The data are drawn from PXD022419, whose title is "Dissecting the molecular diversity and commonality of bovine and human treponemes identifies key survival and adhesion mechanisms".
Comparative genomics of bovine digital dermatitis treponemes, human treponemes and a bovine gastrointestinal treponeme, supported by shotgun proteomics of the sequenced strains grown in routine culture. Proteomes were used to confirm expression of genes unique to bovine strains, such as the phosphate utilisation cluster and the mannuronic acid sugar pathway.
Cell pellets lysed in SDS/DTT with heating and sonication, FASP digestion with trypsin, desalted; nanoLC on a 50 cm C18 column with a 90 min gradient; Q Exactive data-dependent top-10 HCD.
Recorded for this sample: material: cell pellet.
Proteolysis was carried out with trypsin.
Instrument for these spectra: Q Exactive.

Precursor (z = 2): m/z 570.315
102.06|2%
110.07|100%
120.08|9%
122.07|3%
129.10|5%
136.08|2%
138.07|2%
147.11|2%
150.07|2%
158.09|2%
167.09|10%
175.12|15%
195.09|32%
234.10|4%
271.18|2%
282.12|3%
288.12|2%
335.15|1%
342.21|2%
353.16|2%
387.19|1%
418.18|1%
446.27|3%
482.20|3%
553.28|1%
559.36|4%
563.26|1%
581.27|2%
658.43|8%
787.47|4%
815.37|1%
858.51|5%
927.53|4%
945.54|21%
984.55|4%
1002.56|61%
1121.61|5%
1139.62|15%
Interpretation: HGSAEVLSAIR, probable
Modified residues: none
Elemental formula: C48H82N16O16
Calculated monoisotopic mass: 1138.6095 Da
Share of listed intensity explained: 89%
Bond coverage: 8 of 10
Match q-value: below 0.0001
Measured neutral mass: 1138.615 Da
Order taken from the database: S8-I10
Assignments: 102.06 is Imm-E, 110.07 is Imm-H, 158.09 is y1-NH3, 167.09 is a2, 175.12 is y1, 195.09 is b2, 271.18 is y2-NH3, 282.12 is b3, 288.12 is int. SAE, 335.15 is b4-H2O, 342.21 is y3-NH3, 353.16 is b4, 387.19 is int. SAEV, 446.27 is y4, 482.20 is b5, 553.28 is a6, 559.36 is y5, 563.26 is b6-H2O, 581.27 is b6, 658.43 is y6, 787.47 is y7, 858.51 is y8, 927.53 is y9-H2O, 945.54 is y9, 984.55 is y10-H2O, 1002.56 is y10, 1139.62 is precursor